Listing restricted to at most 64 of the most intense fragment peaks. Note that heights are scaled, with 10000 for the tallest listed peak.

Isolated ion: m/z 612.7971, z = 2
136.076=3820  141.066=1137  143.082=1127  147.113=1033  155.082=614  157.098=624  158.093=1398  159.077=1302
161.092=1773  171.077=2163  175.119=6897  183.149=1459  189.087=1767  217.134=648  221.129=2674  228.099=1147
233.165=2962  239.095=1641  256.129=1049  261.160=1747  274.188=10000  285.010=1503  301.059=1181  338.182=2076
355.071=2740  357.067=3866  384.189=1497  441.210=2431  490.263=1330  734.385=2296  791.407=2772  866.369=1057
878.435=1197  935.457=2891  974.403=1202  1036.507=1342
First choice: TSTGSGPFTDVR
Probability correct: 99%
Mods: none; Elemental formula: C51H81N15O20; Theoretical neutral mass: 1223.5782 Da; Explained intensity: 51%; From protein: Fibronectin (FN1, Q28377); Protein's organism: Equus caballus; Peptide ends: one end was not made by the enzyme; Order not shown by the fragments: T1-S2, P7-F8, T9-D10
Assignments: 141.07 -> TG-H2O internal, 155.08 -> GP internal, 158.09 -> y1-NH3+, 159.08 -> TG internal, 161.09 -> a2+, 171.08 -> b2-H2O+, 175.12 -> y1+, 189.09 -> b2+, 274.19 -> y2+, 490.26 -> y4+, 734.39 -> y6+, 791.41 -> y7+, 878.44 -> y8+, 935.46 -> y9+, 1036.51 -> y10+

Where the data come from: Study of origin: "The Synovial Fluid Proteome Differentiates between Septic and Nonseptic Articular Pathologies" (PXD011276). Sample origin: Equus caballus. Sample details: material: synovial fluid; health: osteoarthritis; extract: ProteoMiner low-abundance protein enrichment, on-bead tryptic digest. Protease for the digest: trypsin. Acquisition was done on Q Exactive.